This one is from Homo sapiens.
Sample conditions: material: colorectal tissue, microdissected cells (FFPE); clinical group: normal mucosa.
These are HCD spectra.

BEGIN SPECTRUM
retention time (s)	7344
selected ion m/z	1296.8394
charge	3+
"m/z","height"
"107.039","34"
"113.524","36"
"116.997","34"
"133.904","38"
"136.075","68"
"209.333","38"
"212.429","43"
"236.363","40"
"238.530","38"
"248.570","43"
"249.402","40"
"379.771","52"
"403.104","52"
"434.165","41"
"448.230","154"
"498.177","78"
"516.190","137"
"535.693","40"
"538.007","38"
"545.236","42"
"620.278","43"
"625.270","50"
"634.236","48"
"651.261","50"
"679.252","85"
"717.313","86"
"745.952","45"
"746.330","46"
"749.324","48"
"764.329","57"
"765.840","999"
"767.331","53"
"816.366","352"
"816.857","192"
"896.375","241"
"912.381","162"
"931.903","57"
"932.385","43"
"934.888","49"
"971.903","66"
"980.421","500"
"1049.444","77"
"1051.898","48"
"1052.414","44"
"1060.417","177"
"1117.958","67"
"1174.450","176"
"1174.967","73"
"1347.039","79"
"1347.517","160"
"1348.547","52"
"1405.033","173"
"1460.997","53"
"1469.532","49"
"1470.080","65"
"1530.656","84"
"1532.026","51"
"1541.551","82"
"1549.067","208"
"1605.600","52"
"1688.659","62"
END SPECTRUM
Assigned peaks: y3 = 448.230, y5 = 620.278, y6 = 749.324, y7 = 912.381, y8 = 1049.444, y12^2 = 717.313, y13 = 1530.656, y13^2 = 765.840, y14^2 = 816.366, y15^2 = 896.375, y16^2 = 931.903, y17^2 = 980.421, y18^2 = 1060.417, y23^2 = 1347.039, y26^2 = 1549.067, y27^2 = 1605.600, b5 = 516.190, b6 = 679.252, b13 = 1541.551, y4-18 = 545.236, y17-17^2 = 971.903, b5-18 = 498.177, a6 = 651.261, internal DDGD = 403.104, imm(Y) = 136.075
Proposed peptide: LDDGDYLC[Carbamidomethyl]EDGC[Carbamidomethyl]QNNC[Carbamidomethyl]PAC[Carbamidomethyl]TPGQAQHYEGDRLC[Carbamidomethyl] [0.99]
From protein: IgGFc-binding protein (FCGBP, Q9Y6R7)
Organism: Homo sapiens
Precursor neutral mass: 3887.496 Da